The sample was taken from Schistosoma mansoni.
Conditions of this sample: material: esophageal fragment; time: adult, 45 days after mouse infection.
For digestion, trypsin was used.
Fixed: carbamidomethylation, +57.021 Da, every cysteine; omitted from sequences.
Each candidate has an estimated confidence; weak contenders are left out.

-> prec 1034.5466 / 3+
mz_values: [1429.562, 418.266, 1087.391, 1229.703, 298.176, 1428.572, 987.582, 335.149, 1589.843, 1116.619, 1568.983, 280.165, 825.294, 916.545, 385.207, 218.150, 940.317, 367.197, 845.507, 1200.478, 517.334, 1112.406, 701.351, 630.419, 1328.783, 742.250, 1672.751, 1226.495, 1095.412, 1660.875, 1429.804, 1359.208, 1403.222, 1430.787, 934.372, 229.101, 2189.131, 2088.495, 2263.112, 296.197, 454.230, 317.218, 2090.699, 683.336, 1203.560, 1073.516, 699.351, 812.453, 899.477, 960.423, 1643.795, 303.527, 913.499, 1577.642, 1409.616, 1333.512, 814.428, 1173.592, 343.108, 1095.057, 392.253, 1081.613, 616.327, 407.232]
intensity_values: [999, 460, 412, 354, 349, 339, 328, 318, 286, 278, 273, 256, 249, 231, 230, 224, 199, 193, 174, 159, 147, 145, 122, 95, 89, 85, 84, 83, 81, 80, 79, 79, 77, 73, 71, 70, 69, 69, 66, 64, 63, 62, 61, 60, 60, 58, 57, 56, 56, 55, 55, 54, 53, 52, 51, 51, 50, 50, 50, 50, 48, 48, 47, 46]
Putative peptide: SPLSSTQLVYLDHACTVLEAASQLVTVAK
ID confidence: high
Mods: only the fixed ones; Share of listed intensity explained: 48%; Bond coverage: 19 of 28; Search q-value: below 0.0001; Measured neutral mass: 3100.618 Da
Interpreted peaks: {"218.15": "y2", "317.22": "y3", "418.27": "y4", "517.33": "y5", "630.42": "y6", "845.51": "y8", "916.55": "y9", "987.58": "y10", "1116.62": "y11", "1229.70": "y12", "1328.78": "y13", "1589.84": "y15", "1660.88": "y16", "899.48": "y17^2", "2189.13": "y20", "1095.06": "y20^2", "1359.21": "y25^2", "298.18": "b3", "385.21": "b4", "701.35": "b7", "814.43": "b8", "913.50": "b9", "280.17": "b3-H2O", "367.20": "b4-H2O", "454.23": "b5-H2O", "683.34": "b7-H2O"}
Likely also present: EACEDHPLCIISVFPMLFDCQSDCR, 3+, precursor 1033.78. Ions: y2 335.15, b6 742.25, y6 825.29, y7 940.32, y8 1087.39, b9 1112.41, y9 1200.48, y11 1428.57